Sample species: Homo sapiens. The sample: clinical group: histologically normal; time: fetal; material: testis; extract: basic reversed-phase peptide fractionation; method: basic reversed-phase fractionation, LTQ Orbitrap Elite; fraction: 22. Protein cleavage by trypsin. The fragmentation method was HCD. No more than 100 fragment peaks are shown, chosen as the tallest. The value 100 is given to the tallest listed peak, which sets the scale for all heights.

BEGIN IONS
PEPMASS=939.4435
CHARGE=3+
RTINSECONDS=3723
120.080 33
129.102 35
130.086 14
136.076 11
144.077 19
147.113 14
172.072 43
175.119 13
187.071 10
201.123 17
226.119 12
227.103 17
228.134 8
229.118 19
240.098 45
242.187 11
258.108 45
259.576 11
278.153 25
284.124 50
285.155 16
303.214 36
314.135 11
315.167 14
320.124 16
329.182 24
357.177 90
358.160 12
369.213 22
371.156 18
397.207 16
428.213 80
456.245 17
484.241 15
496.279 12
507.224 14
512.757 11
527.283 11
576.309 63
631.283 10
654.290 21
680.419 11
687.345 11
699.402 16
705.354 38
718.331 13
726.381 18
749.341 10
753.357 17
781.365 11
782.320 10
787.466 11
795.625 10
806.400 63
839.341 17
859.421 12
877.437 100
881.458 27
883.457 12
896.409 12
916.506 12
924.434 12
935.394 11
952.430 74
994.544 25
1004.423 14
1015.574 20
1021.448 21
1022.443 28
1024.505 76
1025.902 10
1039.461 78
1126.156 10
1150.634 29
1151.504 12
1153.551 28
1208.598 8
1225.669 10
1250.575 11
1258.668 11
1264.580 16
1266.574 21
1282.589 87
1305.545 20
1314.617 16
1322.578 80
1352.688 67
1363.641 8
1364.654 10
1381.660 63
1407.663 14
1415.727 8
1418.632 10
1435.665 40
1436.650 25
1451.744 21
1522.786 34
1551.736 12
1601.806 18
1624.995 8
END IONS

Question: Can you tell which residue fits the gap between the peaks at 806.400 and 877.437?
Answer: The peaks are 71.037 apart, matching alanine (A) with residue mass 71.037.

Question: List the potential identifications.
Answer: [Carbamyl]-QLC[Carbamidomethyl]AEHGISPEGIVEEFATEGTDRK [0.99]

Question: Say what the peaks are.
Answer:
147.113: y1+
303.214: y2+
576.309: y5+
705.354: y6+
806.400: y7+
877.437: y8+
1024.505: y9+
512.757: y9++
1153.551: y10+
1282.589: y11+
1381.660: y12+
172.072: b1+
285.155: b2+
782.320: b6+
839.341: b7+
952.430: b8+
1039.461: b9+
1322.578: b12+
1435.665: b13+
718.331: b13++
129.102: y1-H2O+
130.086: y1-NH3+
687.345: y6-H2O+
859.421: y8-H2O+
1264.580: y11-H2O+
1363.641: y12-H2O+
924.434: y17-NH3++
1314.617: y24-NH3++
935.394: b8-NH3+
1021.448: b9-H2O+
1022.443: b9-NH3+
1305.545: b12-NH3+
1418.632: b13-NH3+
144.077: a1+
1407.663: a13+
187.071: internal EG
201.123: internal IS
227.103: internal PE
229.118: internal VE
284.124: internal PEG
314.135: internal SPE
358.160: internal VEE
371.156: internal SPEG
397.207: internal PEGI
496.279: internal PEGIV
120.080: F immonium
1364.654: y12-H2O+ iso1

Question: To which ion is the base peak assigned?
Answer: Assignment for m/z 877.437: y8+, i.e. the last 8 residues (ATEGTDRK), charge 1+.